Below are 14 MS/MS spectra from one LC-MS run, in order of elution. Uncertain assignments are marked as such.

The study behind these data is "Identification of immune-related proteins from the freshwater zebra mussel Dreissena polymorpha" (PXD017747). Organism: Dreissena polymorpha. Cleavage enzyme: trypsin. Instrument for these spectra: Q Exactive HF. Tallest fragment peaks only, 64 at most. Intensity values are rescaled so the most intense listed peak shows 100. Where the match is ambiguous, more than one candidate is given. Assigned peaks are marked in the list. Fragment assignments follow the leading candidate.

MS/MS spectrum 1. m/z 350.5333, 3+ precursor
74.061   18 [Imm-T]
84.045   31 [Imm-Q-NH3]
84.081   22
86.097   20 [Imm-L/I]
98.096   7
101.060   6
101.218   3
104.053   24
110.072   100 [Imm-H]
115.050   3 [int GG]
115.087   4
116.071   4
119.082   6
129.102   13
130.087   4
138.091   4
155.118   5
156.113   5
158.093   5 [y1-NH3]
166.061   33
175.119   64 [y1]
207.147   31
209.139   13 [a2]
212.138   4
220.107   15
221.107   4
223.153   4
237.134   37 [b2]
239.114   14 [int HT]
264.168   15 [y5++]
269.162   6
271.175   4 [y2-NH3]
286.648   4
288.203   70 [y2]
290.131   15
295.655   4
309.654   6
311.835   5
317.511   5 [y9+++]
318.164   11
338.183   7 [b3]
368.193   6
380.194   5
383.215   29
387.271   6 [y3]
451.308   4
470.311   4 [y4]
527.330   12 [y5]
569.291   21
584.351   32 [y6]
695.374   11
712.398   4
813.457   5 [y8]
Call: VHTQGGT(-18.01)VIR [probable]
Modifications: dehydration on T7
Chemical formula: C45H76N16O13
Precursor error: +0.3 ppm
Bond coverage: 9 of 9
Protein: Maltase (DPMN_083432, A0A9D3Y8W0)
Observed mass: 1048.578 Da

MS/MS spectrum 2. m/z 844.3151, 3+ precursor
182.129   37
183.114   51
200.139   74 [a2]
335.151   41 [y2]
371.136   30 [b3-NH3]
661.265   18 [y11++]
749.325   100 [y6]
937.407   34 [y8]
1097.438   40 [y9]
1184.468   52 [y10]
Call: QVC(+57.02)SC(+57.02)NC(+57.02)NGEHSC(+57.02)STPTSEC(+57.02)R isolated at M+1 [favoured] / QVC(+57.02)SC(+57.02)NC(+57.02)N(+0.98)GEHSC(+57.02)STPTSEC(+57.02)R [outside chance]
Protein: Uncharacterized protein (DPMN_031324, A0A9D4RH80)
Observed mass: 2529.923 Da (M+1 peak)

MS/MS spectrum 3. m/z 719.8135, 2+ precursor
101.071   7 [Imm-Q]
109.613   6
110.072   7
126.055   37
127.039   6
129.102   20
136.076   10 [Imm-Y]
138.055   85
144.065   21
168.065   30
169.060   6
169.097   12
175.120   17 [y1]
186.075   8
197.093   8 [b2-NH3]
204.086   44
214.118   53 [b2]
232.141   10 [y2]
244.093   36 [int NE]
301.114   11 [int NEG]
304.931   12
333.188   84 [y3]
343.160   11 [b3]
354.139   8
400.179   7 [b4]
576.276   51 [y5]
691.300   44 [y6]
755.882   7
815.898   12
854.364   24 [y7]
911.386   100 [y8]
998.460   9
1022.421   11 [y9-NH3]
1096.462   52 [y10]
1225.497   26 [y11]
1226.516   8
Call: VNEGQGYDQN(+0.98)TGR [probable] / VNEGQGYDQ(+0.98)NTGR [outside chance]
Modifications: deamidation on N10
Chemical formula: C57H87N19O25
Precursor error: +0.3 ppm
Bond coverage: 10 of 12
Protein: C1q domain-containing protein (DPMN_143351, A0A9D4GDI4)
Observed mass: 1437.612 Da

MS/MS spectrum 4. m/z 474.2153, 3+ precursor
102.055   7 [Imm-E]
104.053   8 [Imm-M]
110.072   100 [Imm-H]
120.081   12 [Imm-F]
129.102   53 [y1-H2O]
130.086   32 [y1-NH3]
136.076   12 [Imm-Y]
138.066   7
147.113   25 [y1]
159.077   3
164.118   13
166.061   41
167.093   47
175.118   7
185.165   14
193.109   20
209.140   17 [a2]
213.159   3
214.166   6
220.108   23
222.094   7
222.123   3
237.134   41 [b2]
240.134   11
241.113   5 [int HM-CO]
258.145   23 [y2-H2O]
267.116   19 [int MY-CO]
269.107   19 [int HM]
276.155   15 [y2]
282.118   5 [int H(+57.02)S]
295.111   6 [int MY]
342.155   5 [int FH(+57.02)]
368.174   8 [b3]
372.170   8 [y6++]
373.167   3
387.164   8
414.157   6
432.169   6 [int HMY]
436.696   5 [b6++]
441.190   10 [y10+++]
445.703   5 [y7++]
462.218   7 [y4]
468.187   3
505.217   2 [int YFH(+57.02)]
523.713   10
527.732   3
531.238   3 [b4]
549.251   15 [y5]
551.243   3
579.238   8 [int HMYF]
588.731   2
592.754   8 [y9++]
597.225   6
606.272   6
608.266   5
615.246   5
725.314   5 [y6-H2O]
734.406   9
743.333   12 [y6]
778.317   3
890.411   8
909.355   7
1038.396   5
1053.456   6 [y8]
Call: VHMYFH(+57.02)SGEEK [favoured]
Observed mass: 1419.624 Da

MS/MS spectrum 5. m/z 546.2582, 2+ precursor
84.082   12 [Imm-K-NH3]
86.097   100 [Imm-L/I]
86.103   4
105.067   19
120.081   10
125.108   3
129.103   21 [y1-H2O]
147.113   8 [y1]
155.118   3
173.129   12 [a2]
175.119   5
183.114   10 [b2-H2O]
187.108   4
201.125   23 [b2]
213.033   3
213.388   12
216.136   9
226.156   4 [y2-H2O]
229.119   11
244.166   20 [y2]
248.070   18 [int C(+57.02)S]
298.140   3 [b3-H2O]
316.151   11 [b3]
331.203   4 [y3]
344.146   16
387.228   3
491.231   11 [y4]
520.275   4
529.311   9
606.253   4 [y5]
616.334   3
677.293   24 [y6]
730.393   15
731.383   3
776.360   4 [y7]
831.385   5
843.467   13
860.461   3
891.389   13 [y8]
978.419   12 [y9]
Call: LSDVAN(+0.98)C(+57.02)SPK [secure]
Modifications: deamidation on N6 and carbamidomethylation on C7
Chemical formula: C44H74N12O18S
Precursor error: +4.9 ppm
Bond coverage: 9 of 9
Protein: Uncharacterized protein (DPMN_172585, A0A9D4E3Y1)
Observed mass: 1090.502 Da

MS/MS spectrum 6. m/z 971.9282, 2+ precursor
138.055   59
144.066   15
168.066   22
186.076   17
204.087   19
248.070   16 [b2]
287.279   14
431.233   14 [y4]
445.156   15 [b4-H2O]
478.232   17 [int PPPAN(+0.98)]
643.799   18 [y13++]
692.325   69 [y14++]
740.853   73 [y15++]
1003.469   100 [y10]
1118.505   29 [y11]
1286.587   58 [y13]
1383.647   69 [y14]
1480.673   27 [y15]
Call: SC(+57.02)TNPPPAN(+0.98)GGAQC(+57.02)VGQAR [probable]
Modifications: carbamidomethylation on C2, deamidation on N9 and carbamidomethylation on C14
Chemical formula: C76H123N27O29S2
Precursor error: -0.2 ppm
Bond coverage: 7 of 18
Observed mass: 1941.842 Da

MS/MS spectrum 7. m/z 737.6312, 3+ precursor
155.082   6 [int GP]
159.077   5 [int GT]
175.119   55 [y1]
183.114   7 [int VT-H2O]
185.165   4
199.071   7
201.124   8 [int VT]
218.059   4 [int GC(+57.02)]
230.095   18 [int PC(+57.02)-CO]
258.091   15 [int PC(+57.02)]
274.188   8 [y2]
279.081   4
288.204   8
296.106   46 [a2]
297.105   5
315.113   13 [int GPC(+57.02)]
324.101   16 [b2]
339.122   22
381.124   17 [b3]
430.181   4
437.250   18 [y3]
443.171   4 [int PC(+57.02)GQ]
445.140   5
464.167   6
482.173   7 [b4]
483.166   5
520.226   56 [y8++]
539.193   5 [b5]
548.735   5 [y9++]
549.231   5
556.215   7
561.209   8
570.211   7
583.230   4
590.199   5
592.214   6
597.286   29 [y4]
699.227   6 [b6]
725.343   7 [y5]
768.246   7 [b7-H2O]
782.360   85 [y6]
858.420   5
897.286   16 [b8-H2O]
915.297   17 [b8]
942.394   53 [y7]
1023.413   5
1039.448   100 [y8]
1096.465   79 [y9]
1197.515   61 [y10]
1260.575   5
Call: C(+57.02)YGTGC(+57.02)SEVTGPC(+57.02)GQC(+57.02)YVR [favoured]
Observed mass: 2209.872 Da

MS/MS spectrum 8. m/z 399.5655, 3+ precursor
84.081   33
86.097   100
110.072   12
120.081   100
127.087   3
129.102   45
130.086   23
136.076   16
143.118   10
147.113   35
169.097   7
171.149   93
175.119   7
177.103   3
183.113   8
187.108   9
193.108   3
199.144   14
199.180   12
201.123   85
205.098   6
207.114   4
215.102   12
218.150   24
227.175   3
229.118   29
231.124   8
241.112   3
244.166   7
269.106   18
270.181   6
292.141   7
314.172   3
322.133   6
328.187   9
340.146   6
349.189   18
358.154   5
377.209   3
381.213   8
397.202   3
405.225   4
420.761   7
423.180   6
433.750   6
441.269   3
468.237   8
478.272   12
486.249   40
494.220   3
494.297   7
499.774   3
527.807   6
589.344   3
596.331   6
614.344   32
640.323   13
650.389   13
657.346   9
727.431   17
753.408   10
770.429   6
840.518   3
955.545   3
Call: unknown
Observed mass: 1195.675 Da

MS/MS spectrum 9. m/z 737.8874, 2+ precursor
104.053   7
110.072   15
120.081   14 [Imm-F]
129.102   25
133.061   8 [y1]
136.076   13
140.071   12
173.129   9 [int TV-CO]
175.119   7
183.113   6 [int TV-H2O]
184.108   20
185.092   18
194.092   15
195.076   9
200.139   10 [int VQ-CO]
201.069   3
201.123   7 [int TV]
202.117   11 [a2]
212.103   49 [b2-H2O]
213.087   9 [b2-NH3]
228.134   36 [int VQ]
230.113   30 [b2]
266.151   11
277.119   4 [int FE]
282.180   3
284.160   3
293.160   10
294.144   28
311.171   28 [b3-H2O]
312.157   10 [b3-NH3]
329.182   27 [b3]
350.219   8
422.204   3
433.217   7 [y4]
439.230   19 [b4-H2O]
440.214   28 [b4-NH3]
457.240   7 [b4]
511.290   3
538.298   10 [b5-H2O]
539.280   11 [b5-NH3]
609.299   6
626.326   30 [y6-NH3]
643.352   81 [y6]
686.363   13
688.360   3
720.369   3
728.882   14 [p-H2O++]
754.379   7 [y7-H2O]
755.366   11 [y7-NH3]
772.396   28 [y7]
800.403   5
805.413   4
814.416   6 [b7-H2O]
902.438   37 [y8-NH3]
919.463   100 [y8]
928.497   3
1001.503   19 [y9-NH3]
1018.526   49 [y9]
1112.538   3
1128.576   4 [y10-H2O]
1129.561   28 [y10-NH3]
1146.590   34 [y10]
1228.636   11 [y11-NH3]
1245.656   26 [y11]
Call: QTVQVFEPLRGSN [favoured]
Observed mass: 1473.760 Da

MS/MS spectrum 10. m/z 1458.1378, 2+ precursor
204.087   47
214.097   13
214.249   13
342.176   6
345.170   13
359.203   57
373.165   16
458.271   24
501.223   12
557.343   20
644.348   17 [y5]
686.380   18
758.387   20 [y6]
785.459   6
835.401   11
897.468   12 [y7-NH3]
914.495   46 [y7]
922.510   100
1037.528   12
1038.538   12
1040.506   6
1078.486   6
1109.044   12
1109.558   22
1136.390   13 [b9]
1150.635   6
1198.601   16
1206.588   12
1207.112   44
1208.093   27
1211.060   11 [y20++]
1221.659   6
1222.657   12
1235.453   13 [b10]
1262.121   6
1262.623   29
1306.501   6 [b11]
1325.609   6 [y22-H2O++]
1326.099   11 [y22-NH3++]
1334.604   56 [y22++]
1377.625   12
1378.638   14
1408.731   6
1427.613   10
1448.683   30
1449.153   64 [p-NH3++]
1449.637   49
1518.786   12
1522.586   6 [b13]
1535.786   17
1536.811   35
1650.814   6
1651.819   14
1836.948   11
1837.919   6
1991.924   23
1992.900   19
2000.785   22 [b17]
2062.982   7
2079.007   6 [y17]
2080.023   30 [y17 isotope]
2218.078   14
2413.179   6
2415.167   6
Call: MDC(+57.02)SPNMYHVASEYTVDRNPVWSR isolated at M+1 [probable]
Modifications: carbamidomethylation on C3
Chemical formula: C124H184N36O40S3
Bond coverage: 10 of 23
Protein: Reelin (DPMN_131701, A0A9D4FR46)
Observed mass: 2914.261 Da (M+1 peak)

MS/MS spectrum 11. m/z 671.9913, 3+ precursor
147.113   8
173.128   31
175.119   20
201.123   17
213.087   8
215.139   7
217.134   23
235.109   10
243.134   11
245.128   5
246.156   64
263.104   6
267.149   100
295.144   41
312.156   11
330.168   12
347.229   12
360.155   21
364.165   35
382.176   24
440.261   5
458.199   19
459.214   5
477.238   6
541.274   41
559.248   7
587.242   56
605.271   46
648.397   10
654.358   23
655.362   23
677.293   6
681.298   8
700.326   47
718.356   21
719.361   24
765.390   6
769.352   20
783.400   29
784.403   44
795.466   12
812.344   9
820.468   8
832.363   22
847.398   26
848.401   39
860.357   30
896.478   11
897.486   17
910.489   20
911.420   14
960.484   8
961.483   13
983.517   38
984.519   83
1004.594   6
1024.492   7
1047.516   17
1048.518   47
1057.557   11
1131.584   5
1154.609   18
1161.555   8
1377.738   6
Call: no peptide assigned
Observed mass: 2012.952 Da

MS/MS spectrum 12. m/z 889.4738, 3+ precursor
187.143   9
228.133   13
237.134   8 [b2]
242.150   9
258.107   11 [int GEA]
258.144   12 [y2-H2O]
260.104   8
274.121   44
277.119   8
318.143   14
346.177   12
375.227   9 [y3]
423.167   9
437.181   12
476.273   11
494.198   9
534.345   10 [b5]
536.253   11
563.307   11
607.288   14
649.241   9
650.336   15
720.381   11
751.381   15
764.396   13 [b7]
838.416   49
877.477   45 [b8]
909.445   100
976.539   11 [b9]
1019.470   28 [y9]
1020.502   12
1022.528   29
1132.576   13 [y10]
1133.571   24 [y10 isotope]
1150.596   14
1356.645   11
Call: HVVVVDDLVQTGGTLINC(+57.02)GEALVEK isolated at M+1 [probable]
Modifications: carbamidomethylation on C18
Chemical formula: C115H193N31O39S
Bond coverage: 8 of 24
Observed mass: 2665.400 Da (M+1 peak)

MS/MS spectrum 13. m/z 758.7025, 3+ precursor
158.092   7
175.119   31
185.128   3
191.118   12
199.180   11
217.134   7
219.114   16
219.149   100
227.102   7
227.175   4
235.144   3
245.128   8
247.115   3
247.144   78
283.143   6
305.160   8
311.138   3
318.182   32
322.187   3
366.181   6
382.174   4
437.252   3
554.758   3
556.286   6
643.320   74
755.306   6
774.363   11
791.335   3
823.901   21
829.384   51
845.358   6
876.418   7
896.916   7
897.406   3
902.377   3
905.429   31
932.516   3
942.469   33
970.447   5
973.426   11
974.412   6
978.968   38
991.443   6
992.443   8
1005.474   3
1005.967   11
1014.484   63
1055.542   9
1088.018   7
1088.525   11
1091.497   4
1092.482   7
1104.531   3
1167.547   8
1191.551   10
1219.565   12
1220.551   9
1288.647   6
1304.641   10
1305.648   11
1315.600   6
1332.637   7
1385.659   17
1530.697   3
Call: unknown
Observed mass: 2273.086 Da

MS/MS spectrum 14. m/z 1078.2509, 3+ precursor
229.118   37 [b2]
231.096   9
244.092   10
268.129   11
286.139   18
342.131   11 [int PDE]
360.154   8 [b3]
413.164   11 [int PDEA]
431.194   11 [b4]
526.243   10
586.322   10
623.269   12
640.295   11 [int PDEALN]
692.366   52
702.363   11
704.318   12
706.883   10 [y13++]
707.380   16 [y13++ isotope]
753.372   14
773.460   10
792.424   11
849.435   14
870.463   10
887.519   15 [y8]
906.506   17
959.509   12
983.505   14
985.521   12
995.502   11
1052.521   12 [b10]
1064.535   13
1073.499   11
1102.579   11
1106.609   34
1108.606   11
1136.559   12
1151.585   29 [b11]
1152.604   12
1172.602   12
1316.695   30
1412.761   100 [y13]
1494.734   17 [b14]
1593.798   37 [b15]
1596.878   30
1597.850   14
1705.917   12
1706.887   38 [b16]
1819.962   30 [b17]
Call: DLMATNGVIHVIDDVIIPDEALNILELASK isolated at M+1 [probable]
Modifications: none
Chemical formula: C143H239N35O47S
Bond coverage: 10 of 29
Protein: FAS1 domain-containing protein (DPMN_084567, A0A9D3YET0)
Observed mass: 3231.731 Da (M+1 peak)